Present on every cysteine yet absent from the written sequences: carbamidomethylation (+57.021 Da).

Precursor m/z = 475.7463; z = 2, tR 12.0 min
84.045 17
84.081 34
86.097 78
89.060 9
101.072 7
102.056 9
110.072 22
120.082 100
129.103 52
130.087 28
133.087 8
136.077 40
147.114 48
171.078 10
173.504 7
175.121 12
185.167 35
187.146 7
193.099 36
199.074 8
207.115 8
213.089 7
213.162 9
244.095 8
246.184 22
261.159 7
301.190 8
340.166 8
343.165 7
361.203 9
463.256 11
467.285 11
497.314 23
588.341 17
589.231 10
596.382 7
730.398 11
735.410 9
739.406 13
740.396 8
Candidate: unassigned
Neutral mass: 949.478 Da

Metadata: This sample is of Saccharomyces cerevisiae origin. Sample conditions: method: nano C18 LC, Orbitrap Fusion DDA, label-free. Enzyme used for proteolysis: trypsin. Peptide fragmentation: HCD.